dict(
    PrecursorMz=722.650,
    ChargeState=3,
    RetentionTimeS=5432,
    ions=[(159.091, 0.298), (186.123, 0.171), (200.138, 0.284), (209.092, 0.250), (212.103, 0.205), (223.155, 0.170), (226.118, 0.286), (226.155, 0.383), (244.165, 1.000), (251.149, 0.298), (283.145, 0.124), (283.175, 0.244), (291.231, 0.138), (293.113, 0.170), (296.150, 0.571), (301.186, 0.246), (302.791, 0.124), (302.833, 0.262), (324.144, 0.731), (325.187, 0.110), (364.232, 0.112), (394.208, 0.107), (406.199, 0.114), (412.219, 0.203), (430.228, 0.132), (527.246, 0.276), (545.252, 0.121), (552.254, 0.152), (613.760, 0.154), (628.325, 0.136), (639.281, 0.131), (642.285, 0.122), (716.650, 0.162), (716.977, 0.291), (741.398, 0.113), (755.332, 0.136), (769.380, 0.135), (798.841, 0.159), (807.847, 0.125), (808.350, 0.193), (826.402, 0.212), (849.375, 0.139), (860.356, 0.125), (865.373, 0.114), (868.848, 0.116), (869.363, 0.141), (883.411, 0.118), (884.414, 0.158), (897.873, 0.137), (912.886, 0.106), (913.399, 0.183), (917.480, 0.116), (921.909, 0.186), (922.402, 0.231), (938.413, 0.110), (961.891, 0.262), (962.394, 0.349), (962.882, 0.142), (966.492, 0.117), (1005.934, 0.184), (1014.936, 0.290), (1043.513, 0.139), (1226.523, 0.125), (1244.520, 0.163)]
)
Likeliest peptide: HWLDSPWPGFFNVDGEPK, carrying a calcium ion in place of two protons (+37.947 Da) at an undetermined site 40% or other 60%
Measured neutral mass: 2164.928 Da
Assigned peaks:
immonium W	159.09
y2-H2O	226.16
y2	244.17
a2	296.15
b2	324.14
y4-H2O	412.22
y4	430.23
b4	552.25
y11-H2O 2+	613.76
b5	639.28
prec-H2O 3+	716.65
prec-NH3 3+	716.98
y13-H2O 2+	755.33
y14-H2O 2+	798.84
y14 2+	807.85
y14 2+ 13C	808.35
b14-NH3 2+	860.36
b14 2+	868.85
y16-H2O 2+	912.89
y16-NH3 2+	913.40
y16 2+	921.91
b16 2+	961.89
b16 2+ 13C	962.39
y17-H2O 2+	1005.93
y17 2+	1014.94
y11-H2O	1226.52
y11	1244.52

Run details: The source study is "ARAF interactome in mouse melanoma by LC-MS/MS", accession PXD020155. The sample was sourced from Mus musculus. The sample: strain: NRAS-mutated mouse melanoma cells; material: cultured melanoma cells; medium: HAM F-12 with 10% fetal bovine serum; extract: anti-ARAF immunoprecipitation, on-bead tryptic digest. Proteolysis: trypsin. Acquisition: HCD on Q Exactive HF-X.